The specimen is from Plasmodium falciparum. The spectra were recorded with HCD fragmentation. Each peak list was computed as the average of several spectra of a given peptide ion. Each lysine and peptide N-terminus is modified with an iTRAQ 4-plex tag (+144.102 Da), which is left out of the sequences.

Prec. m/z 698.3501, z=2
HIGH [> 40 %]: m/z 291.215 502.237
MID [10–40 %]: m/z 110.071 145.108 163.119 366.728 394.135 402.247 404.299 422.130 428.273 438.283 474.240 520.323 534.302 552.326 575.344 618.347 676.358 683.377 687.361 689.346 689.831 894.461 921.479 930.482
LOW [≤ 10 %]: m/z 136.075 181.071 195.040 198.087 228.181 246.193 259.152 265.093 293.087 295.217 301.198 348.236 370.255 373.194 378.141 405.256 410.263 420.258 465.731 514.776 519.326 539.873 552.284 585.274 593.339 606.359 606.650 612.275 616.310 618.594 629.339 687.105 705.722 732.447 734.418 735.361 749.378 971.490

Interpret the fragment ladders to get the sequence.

With a charge of 2+, the precursor at m/z 698.3501 amounts to 1394.686 Da as a neutral molecule.

The y ions, taken from the C-terminus, build up from water plus a proton (19.018):
y1 291.215: +272.197 = K(+144.10)
y2 438.283: +147.068 = F
y3 552.326: +114.043 = N
y 894.461: +342.135 = an open gap
Final y -> MH+: 501.23 = an open gap

Beginning at a proton (1.007), read the b ions from the N-terminus:
b1 259.152: +258.145 = N with the terminal +144.10
b2 373.194: +114.042 = N
b3 502.237: +129.043 = E

Putting the steps together: NNE<342.135>NFK. This is not a full sequence.

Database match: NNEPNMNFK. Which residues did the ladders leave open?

342.135: PNM, 342.136 by calculation
The whole peptide comes to 1394.686 Da, against 1394.686 measured.

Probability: 0.99
Identified fragments: 145.11: tag ion, 259.15: b1, 291.22: y1, 373.19: b2, 438.28: y2, 474.24: a3, 502.24: b3, 552.33: y3, 689.35: precursor-H2O²⁺, 689.83: precursor-NH3²⁺, 894.46: y6